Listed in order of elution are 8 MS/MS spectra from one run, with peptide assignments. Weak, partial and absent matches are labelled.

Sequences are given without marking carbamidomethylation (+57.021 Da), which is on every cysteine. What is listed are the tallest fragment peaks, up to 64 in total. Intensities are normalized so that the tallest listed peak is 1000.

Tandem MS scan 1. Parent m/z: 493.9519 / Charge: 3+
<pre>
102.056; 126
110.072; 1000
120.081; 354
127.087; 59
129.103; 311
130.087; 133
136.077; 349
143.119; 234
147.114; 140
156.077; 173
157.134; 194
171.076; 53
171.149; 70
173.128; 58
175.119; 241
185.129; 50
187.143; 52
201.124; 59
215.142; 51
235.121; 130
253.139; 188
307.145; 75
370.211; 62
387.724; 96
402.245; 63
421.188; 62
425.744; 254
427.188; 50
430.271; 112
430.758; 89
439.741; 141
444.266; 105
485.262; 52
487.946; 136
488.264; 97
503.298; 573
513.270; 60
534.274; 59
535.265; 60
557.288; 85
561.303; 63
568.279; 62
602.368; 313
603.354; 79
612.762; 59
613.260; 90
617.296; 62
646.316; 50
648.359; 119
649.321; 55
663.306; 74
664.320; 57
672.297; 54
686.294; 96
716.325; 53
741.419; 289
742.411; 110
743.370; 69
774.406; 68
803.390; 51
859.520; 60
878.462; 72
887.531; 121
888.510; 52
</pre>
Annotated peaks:
y1 175.12
y3 402.25
y4 503.30
y5 602.37
y6(2+) 370.21
y11(2+) 648.36
b2 185.13
b7 741.42
b8 878.46
b8(2+) 439.74
a2 157.13
prec-18(3+) 487.95
prec-17(3+) 488.26
Imm-E 102.06
Imm-H 110.07
Shortlist:
  AIK(me)ELGDHVTNLR, probability 0.55
  AIKE(me)LGDHVTNLR, probability 0.20
  AIKELGD(me)HVTNLR, probability 0.15
The site of the modification is ambiguous.
Protein's organism: Homo sapiens

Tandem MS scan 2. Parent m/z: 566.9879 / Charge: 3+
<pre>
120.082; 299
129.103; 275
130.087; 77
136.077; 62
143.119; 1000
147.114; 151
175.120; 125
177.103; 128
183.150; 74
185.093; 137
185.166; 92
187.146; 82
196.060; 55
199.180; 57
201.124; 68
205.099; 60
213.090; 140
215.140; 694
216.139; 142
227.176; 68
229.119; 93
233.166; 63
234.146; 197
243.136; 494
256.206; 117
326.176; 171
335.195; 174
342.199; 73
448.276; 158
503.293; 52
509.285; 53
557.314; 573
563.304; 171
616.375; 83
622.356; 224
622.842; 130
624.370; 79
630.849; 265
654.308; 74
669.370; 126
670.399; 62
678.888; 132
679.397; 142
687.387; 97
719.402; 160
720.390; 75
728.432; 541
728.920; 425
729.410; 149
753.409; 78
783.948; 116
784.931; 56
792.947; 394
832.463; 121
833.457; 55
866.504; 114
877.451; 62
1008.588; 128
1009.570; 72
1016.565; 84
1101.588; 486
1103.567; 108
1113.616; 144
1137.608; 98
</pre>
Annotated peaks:
y1 175.12
y5 669.37
y5(2+) 335.20
y8 1016.57
y9 1113.62
y9(2+) 557.31
y10(2+) 630.85
y11(2+) 687.39
b2 213.09
b3 326.18
y13-17(2+) 783.95
a2 185.09
Imm-F 120.08
Shortlist:
  DPILFPSFIHSQK(me)R, probability 0.85
Precursor mass error: +9.7 ppm; Intensity explained: 22%; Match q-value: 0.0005; Protein's organism: Homo sapiens; Order taken from the database: D1-P2, S7-I9, H10-K13

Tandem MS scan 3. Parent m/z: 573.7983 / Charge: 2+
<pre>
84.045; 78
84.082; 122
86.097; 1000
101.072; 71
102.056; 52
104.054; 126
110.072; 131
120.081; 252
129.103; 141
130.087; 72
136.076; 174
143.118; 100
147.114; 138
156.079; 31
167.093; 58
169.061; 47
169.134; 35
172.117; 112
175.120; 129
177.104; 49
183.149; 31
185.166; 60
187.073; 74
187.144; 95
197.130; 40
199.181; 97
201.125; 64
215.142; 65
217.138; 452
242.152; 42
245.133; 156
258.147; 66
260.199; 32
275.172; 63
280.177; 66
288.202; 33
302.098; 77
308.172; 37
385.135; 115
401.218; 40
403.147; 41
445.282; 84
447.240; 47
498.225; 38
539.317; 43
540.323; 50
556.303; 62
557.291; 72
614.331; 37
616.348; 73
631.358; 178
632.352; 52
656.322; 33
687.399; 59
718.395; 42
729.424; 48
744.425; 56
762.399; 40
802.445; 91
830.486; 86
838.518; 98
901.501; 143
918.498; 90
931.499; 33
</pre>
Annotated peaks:
y1 147.11
y2 275.17
y4 445.28
y5 631.36
y6 744.43
b2 187.07
b3 302.10
b4 403.15
y1-18 129.10
y1-17 130.09
y2-17 258.15
y5-17 614.33
b2-18 169.06
b4-18 385.14
b5-18 498.23
TLW internal 401.22
Imm-Q-17 84.05
Imm-K-17 84.08
Imm-L/I 86.10
Imm-Q 101.07
Shortlist:
  (fo)-SADTLWGIQK, probability 0.90
Precursor mass error: +9.0 ppm; Intensity explained: 41%; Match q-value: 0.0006; Protein's organism: Homo sapiens; Order taken from the database: S1-A2, G7-I8

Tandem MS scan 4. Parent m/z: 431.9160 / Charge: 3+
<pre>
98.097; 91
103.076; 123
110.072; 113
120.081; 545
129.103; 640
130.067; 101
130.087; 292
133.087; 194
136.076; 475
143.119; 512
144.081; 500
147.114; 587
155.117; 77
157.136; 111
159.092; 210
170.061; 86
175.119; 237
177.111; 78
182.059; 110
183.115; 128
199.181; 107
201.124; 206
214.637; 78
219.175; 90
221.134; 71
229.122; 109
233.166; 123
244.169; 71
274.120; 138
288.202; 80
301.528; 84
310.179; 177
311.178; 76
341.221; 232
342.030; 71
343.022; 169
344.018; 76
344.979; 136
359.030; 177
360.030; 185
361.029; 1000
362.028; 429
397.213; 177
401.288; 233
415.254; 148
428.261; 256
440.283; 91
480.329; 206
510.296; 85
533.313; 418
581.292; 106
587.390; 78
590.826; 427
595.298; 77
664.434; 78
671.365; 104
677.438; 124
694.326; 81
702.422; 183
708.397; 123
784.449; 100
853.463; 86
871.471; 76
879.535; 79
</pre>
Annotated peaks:
y1 147.11
y2 310.18
y3 397.21
y4 510.30
y7 879.54
y8(2+) 533.31
y9(2+) 590.83
b2 229.12
b5 671.37
b6 784.45
y1-18 129.10
y1-17 130.09
a2 201.12
Imm-Y 136.08
Imm-W 159.09
Shortlist:
  IDWNK(me)ILSYK, probability 0.85
Precursor mass error: +10.3 ppm; Intensity explained: 33%; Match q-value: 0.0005; Order taken from the database: N4-K5

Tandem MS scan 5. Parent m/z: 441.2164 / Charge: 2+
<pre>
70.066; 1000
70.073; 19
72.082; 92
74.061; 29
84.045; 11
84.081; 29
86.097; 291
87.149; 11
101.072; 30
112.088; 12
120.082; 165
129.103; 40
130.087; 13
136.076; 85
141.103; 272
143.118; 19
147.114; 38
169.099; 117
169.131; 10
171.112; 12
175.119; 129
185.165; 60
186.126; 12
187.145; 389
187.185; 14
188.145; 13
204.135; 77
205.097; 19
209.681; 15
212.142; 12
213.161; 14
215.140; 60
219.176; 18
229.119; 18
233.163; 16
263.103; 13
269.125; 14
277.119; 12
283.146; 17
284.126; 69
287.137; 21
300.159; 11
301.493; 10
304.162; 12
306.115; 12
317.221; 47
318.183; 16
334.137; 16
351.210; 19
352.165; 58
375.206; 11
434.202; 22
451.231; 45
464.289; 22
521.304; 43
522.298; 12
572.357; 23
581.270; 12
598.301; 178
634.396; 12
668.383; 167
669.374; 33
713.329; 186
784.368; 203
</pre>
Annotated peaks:
y1 175.12
y2 304.16
y3 451.23
y4 598.30
y5 713.33
y6 784.37
b2 169.10
b3 284.13
y2-17 287.14
y3-17 434.20
y4-17 581.27
a2 141.10
DF internal 263.10
FE internal 277.12
Imm-P 70.07
Imm-E-18 84.05
Imm-R-17 112.09
Imm-F 120.08
Shortlist:
  PADFFER, probability 0.99
Precursor mass error: +11.7 ppm; Intensity explained: 55%; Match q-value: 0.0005; Protein's organism: Homo sapiens; Peptide ends: one end was not made by the enzyme; Order taken from the database: none

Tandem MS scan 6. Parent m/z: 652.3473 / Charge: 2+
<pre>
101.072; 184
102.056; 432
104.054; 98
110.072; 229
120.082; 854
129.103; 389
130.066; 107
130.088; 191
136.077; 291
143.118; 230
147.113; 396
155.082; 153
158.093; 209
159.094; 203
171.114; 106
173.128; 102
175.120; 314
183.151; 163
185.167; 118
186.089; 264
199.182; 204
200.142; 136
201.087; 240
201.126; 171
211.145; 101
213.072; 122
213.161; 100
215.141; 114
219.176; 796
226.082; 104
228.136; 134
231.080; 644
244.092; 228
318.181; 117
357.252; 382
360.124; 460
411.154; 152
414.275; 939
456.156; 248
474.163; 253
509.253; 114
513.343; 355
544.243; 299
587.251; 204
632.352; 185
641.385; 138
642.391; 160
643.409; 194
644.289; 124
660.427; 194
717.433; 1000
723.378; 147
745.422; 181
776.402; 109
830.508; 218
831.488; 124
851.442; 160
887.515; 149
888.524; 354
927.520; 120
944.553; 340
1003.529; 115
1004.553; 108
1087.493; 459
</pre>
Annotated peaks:
y1 147.11
y3 357.25
y4 414.28
y5 513.34
y7 717.43
y8 830.51
y9 944.55
b2 231.08
b3 360.12
b4 474.16
b5 587.25
y1-18 129.10
y1-17 130.09
y9-17 927.52
b2-18 213.07
b4-18 456.16
LG-28 internal 143.12
GP internal 155.08
LG internal 171.11
PL-28 internal 183.15
AE internal 201.09
PL internal 211.15
EN-18 internal 226.08
NL internal 228.14
EN internal 244.09
LGF internal 318.18
Imm-E 102.06
Imm-M 104.05
Imm-F 120.08
Shortlist:
  (fo)-MAENLGFVGPLK, probability 0.85
Precursor mass error: +12.1 ppm; Intensity explained: 57%; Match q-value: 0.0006; Protein's organism: Homo sapiens; Order taken from the database: M1-A2, G6-F7, P10-L11

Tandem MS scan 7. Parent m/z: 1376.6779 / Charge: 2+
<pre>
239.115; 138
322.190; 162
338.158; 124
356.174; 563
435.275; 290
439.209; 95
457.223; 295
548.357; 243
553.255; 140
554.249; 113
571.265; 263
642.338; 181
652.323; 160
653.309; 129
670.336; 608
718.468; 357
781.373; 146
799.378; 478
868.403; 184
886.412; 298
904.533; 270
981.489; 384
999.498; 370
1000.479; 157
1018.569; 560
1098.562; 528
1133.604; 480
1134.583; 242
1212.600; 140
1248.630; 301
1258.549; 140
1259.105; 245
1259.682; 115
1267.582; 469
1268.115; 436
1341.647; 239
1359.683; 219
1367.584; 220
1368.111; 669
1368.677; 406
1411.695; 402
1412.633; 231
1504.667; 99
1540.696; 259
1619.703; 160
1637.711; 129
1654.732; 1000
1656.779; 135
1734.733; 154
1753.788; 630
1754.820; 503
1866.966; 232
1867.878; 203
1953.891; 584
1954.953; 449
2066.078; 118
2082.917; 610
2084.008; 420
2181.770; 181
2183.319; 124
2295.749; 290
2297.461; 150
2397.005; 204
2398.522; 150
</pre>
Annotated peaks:
y2 322.19
y3 435.28
y4 548.36
y6 718.47
y8 904.53
y9 1018.57
y10 1133.60
y11 1248.63
y12 1411.70
b3 356.17
b4 457.22
b5 571.27
b6 670.34
b7 799.38
b8 886.41
b9 999.50
b10 1098.56
b11 1212.60
b12 1341.65
y22-17(2+) 1259.11
b3-18 338.16
b4-18 439.21
b5-18 553.26
b6-18 652.32
b6-17 653.31
b7-18 781.37
b8-18 868.40
b9-18 981.49
a6 642.34
HT internal 239.12
Shortlist:
  FAHTNVESLVNEYDDNGEGIILFR, probability 0.99
Precursor mass error: +9.9 ppm; Intensity explained: 46%; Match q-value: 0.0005; Protein's organism: Homo sapiens; Order taken from the database: F1-H3, G17-E18, G19-I20, F23-R24

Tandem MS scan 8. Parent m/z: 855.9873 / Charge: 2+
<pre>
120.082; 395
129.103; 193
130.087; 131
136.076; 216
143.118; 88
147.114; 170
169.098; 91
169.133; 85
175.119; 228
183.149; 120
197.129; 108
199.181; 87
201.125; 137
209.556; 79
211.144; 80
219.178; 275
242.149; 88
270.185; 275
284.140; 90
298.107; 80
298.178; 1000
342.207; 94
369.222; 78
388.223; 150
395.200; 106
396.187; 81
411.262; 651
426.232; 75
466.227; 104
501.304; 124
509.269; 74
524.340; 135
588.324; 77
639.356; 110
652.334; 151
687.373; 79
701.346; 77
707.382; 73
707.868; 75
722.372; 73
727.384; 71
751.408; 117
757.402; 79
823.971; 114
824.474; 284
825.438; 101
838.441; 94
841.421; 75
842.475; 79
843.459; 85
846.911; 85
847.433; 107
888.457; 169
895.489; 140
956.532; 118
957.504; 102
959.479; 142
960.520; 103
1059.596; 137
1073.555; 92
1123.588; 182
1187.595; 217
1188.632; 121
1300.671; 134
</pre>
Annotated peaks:
y1 147.11
y3 395.20
y4 466.23
y6 652.33
y7 751.41
y8 888.46
y9 959.48
y11 1187.60
y12 1300.67
y13(2+) 707.38
b3 298.18
b4 411.26
b5 524.34
y1-18 129.10
y1-17 130.09
y5-64 501.30
a3 270.19
prec-64(2+) 823.97
Shortlist:
  (fo)-LGVLIDLAHVSVATM(ox)K, probability 0.90
Precursor mass error: +12.5 ppm; Intensity explained: 43%; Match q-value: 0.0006; Protein's organism: Homo sapiens; Order taken from the database: L1-V3, D6-L7, S11-V12, T14-M15

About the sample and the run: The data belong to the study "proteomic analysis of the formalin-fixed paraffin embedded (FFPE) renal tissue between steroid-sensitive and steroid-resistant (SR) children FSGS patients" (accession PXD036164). Biological source: Homo sapiens. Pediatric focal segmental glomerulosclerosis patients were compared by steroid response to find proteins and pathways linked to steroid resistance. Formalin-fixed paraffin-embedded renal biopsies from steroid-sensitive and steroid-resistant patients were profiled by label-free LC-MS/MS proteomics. The sample: material: kidney biopsy, formalin-fixed paraffin-embedded; clinical group: focal segmental glomerulosclerosis (children). Protease: trypsin. Fragmentation was carried out by HCD, with Q Exactive HF as the instrument.